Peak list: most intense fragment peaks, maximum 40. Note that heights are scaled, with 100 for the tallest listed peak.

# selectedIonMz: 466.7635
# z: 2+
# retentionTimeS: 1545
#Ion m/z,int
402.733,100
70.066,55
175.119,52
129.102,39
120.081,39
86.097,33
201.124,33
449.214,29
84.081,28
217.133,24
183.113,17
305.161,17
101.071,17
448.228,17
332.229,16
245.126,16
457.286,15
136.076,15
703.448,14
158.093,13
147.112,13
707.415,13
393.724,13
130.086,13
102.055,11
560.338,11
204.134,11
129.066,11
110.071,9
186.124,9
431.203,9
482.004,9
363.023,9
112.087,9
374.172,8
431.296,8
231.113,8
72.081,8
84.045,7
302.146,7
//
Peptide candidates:
- GAPFEVKGK [99%]
Modified residues: none | Elemental formula: C43H69N11O12 | Calculated mass: 931.5127 Da | Bonds covered: 7 of 8 | Precursor neutral mass: 931.512 Da
Identified fragments: 402.733 is y7^2, 70.066 is imm(P), 129.102 is y1-H2O, 120.081 is imm(F), 84.081 is imm(K-NH3), 217.133 is internal PF-CO, 101.071 is a2, 332.229 is y3, 245.126 is internal PF, 147.112 is y1, 707.415 is y6, 393.724 is y7-H2O^2, 130.086 is y1-NH3, 102.055 is imm(E), 560.338 is y5, 204.134 is y2, 129.066 is b2, 186.124 is y2-H2O, 374.172 is internal PFE, 431.296 is y4, 72.081 is imm(V), 84.045 is imm(E-H2O)

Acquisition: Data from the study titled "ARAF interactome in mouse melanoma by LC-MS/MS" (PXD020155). Sampled organism(s): Mus musculus. Recorded for this sample: strain: NRAS-mutated mouse melanoma cells; material: cultured melanoma cells; medium: HAM F-12 with 10% fetal bovine serum; extract: anti-ARAF immunoprecipitation, on-bead tryptic digest. The digestion used trypsin. MS instrument: Q Exactive HF-X | fragmentation: HCD.